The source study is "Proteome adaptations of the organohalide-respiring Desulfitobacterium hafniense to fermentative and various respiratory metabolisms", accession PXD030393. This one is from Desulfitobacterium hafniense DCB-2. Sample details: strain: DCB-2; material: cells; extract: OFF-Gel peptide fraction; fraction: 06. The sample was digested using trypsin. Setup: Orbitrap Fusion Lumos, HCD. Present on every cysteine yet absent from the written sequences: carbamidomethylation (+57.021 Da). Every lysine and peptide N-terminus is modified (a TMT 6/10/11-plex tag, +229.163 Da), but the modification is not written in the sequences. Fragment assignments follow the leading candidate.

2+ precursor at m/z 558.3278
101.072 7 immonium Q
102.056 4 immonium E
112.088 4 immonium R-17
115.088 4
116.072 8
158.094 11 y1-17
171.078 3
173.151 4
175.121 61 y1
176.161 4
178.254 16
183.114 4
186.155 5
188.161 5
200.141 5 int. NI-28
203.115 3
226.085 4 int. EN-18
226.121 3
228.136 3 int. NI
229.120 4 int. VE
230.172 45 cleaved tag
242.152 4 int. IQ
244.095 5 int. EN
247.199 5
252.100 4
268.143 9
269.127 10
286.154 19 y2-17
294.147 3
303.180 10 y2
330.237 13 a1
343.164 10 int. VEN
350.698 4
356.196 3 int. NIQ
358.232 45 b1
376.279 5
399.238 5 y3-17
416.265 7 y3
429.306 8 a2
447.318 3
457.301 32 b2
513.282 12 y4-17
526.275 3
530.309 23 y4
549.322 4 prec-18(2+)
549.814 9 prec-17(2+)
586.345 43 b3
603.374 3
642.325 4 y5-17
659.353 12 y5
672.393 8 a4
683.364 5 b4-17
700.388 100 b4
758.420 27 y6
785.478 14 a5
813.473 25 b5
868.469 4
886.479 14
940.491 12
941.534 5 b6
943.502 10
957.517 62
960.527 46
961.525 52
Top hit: QVENIQR
Assignment confidence: 99%
PTMs: only the fixed ones
Chemical formula: C44[13C]4H83N14[15N]O15
Error: +10.1 ppm
Share of listed intensity explained: 66%
Backbone bonds with an ion: 6 of 6
Protein: Probable cell division protein WhiA (whiA, B8FXW4)
Residues: 241-247